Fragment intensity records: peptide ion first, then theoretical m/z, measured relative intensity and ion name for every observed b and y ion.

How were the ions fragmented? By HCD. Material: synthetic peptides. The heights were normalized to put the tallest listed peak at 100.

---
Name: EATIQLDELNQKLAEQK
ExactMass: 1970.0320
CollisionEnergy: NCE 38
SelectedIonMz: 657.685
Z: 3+
mz: [147.113, 201.087, 275.171, 302.135, 404.214, 475.251, 479.769, 536.311, 588.335, 600.833, 658.346, 714.888, 716.430, 778.918, 844.489, 958.532, 1071.616, 1200.658, 1315.685, 1428.769]
height: [58.6, 92.0, 68.0, 52.0, 30.7, 100.0, 22.7, 20.0, 77.3, 18.7, 40.0, 34.7, 64.0, 10.7, 25.3, 72.0, 26.7, 12.0, 30.7, 10.7]
ion: ["y1", "b2", "y2", "b3", "y3", "y4", "y8^2", "y9^2", "y5", "y10^2", "y11^2", "y12^2", "y6", "y13^2", "y7", "y8", "y9", "y10", "y11", "y12"]

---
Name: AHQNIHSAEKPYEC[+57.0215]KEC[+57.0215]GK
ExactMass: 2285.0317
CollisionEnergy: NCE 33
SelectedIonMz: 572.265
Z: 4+
mz: [147.113, 204.134, 209.103, 351.178, 364.165, 391.170, 394.694, 451.205, 459.562, 493.208, 494.733, 558.781, 564.289, 574.924, 585.750, 612.619, 621.302, 649.797, 650.633, 693.319, 749.837, 781.333, 793.353, 861.882, 910.376, 918.424, 1073.439, 1170.492]
height: [13.0, 14.0, 100.0, 27.0, 23.0, 15.0, 7.0, 21.0, 5.0, 6.0, 5.0, 4.0, 38.0, 20.0, 34.0, 5.0, 13.0, 14.0, 7.0, 23.0, 19.0, 21.0, 53.0, 11.0, 18.0, 6.0, 6.0, 43.0]
ion: ["y1", "y2", "b2", "b6^2", "y3", "y6^2", "b7^2", "b4", "b12^3", "y4", "b9^2", "b10^2", "b5", "y14^3", "y9^2", "y15^3", "y5", "y10^2", "y16^3", "y17^3", "y12^2", "y6", "y13^2", "y14^2", "y7", "y15^2", "y8", "y9"]

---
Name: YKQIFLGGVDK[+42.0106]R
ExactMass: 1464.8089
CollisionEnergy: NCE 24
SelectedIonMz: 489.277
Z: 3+
mz: [175.119, 230.629, 280.164, 292.166, 308.674, 337.185, 340.692, 345.224, 393.727, 397.234, 420.224, 533.308, 559.320, 587.833, 616.341, 651.880, 673.363, 680.377, 786.447, 793.461, 850.482, 907.504]
height: [7.0, 1.0, 9.0, 2.0, 7.0, 14.0, 4.0, 15.0, 12.0, 2.0, 3.0, 10.0, 10.0, 1.0, 25.0, 28.0, 100.0, 35.0, 17.0, 9.0, 3.0, 8.0]
ion: ["y1", "y3^2", "y4^2", "b2", "y5^2", "y6^2", "b5^2", "y2", "y7^2", "b6^2", "b3", "b4", "y4", "y10^2", "y5", "y11^2", "y6", "b5", "y7", "b6", "b7", "b8"]

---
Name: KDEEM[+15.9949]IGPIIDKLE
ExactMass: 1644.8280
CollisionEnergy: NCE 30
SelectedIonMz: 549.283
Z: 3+
mz: [148.060, 244.129, 261.145, 309.179, 325.129, 365.721, 373.172, 381.671, 389.239, 410.181, 414.247, 442.758, 458.708, 502.214, 504.266, 515.250, 617.350, 649.250, 693.353, 730.435, 749.895, 762.334, 819.355, 827.487, 884.509, 1029.492, 1142.576]
height: [13.0, 13.0, 5.0, 6.0, 48.0, 1.0, 3.0, 8.0, 13.0, 34.0, 89.0, 13.0, 8.0, 14.0, 38.0, 1.0, 76.0, 100.0, 2.0, 25.0, 2.0, 20.0, 58.0, 65.0, 14.0, 9.0, 1.0]
ion: ["y1", "b2", "y2", "y5^2", "b5^2", "y6^2", "b3", "b6^2", "y3", "b7^2", "y7^2", "y8^2", "b8^2", "b4", "y4", "b9^2", "y5", "b5", "b12^2", "y6", "b13^2", "b6", "b7", "y7", "y8", "b9", "b10"]

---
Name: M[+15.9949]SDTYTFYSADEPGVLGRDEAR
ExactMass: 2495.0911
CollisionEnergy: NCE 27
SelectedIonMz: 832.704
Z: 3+
mz: [175.119, 235.075, 246.156, 350.102, 375.199, 451.149, 535.291, 599.812, 614.213, 657.326, 692.844, 736.360, 817.892, 891.426, 941.950, 1023.482, 1069.575, 1074.006, 1131.519, 1175.035]
height: [5.0, 22.0, 10.0, 8.0, 6.0, 14.0, 24.0, 43.0, 5.0, 7.0, 14.0, 41.0, 76.0, 59.0, 100.0, 53.0, 5.0, 33.0, 21.0, 15.0]
ion: ["y1", "b2", "y2", "b3", "y3", "b4", "y10^2", "y11^2", "b5", "y12^2", "y13^2", "y14^2", "y15^2", "y16^2", "y17^2", "y18^2", "y10", "y19^2", "y20^2", "y21^2"]

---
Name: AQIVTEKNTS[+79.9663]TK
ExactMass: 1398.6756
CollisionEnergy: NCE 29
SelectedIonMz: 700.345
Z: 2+
mz: [147.113, 200.103, 248.160, 313.187, 412.255, 415.159, 513.303, 544.255, 600.797, 630.249, 642.346, 758.344, 884.484, 887.387, 985.531, 988.435, 1087.503, 1200.587]
height: [5.0, 66.0, 6.0, 38.0, 10.0, 1.0, 2.0, 3.0, 7.0, 3.0, 100.0, 4.0, 3.0, 3.0, 1.0, 21.0, 17.0, 10.0]
ion: ["y1", "b2", "y2", "b3", "b4", "y3", "b5", "y9^2", "y10^2", "y5", "b6", "y6", "b8", "y7", "b9", "y8", "y9", "y10"]

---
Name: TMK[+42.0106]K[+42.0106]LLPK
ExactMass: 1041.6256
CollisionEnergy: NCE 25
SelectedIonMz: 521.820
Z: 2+
mz: [147.113, 233.095, 244.166, 357.250, 403.201, 405.776, 470.334, 471.296, 573.307, 640.439, 686.391, 799.475, 810.545, 896.527, 941.585]
height: [6.0, 28.0, 97.0, 24.0, 12.0, 37.0, 9.0, 28.0, 11.0, 32.0, 25.0, 34.0, 100.0, 3.0, 5.0]
ion: ["y1", "b2", "y2", "y3", "b3", "y6^2", "y4", "y7^2", "b4", "y5", "b5", "b6", "y6", "b7", "y7"]

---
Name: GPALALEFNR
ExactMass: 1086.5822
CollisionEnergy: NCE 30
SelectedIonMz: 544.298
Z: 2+
mz: [155.081, 175.119, 226.119, 289.162, 339.203, 410.240, 436.230, 515.788, 523.324, 565.273, 678.357, 749.394, 862.478, 933.515]
height: [27.0, 3.0, 56.0, 2.0, 10.0, 9.0, 13.0, 4.0, 3.0, 26.0, 57.0, 100.0, 35.0, 25.0]
ion: ["b2", "y1", "b3", "y2", "b4", "b5", "y3", "y9^2", "b6", "y4", "y5", "y6", "y7", "y8"]

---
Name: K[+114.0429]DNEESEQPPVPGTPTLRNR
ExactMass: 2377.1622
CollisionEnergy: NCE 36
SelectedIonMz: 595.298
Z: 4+
mz: [175.119, 289.162, 337.861, 358.172, 378.727, 403.235, 429.251, 435.586, 457.762, 472.215, 473.691, 506.288, 555.823, 601.258, 604.349, 652.875, 716.905, 730.300, 756.448, 817.332, 914.517, 946.375, 1011.569, 1074.433]
height: [4.0, 2.0, 4.0, 4.0, 3.0, 2.0, 1.0, 20.0, 3.0, 3.0, 1.0, 100.0, 10.0, 7.0, 62.0, 72.0, 2.0, 12.0, 4.0, 8.0, 2.0, 7.0, 12.0, 5.0]
ion: ["y1", "y2", "y9^3", "b2", "y6^2", "y11^3", "y7^2", "y12^3", "y8^2", "b3", "b7^2", "y9^2", "y10^2", "b4", "y11^2", "y12^2", "y13^2", "b5", "y6", "b6", "y8", "b7", "y9", "b8"]

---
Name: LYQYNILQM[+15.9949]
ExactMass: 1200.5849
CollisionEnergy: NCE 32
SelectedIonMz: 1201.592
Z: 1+
mz: [166.053, 277.155, 294.112, 405.213, 407.196, 520.280, 568.277, 682.320, 795.404, 908.488]
height: [16.0, 40.0, 59.0, 97.0, 49.0, 16.0, 28.0, 100.0, 97.0, 13.0]
ion: ["y1", "b2", "y2", "b3", "y3", "y4", "b4", "b5", "b6", "b7"]

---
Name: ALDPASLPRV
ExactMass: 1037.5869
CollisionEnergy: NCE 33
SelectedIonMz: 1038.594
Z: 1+
mz: [371.240, 484.324, 555.277, 668.361, 739.446]
height: [3.0, 1.0, 2.0, 2.0, 100.0]
ion: ["y3", "y4", "b6", "b7", "y7"]

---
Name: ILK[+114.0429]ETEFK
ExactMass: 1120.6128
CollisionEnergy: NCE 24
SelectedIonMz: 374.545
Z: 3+
mz: [147.113, 227.175, 235.160, 294.181, 423.224, 448.230, 469.313, 504.772, 524.271, 653.314, 895.452]
height: [35.0, 40.0, 12.0, 100.0, 18.0, 91.0, 7.0, 98.0, 63.0, 79.0, 16.0]
ion: ["y1", "b2", "b3^2", "y2", "y3", "y6^2", "b3", "y7^2", "y4", "y5", "y6"]

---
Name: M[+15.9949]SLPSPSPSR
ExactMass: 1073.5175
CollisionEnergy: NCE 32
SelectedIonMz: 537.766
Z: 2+
mz: [235.075, 272.148, 348.159, 359.204, 364.190, 420.732, 543.289, 630.321, 727.373, 840.457, 927.489]
height: [24.0, 2.0, 30.0, 2.0, 7.0, 2.0, 10.0, 5.0, 100.0, 5.0, 3.0]
ion: ["b2", "y5^2", "b3", "y3", "y7^2", "y8^2", "y5", "y6", "y7", "y8", "y9"]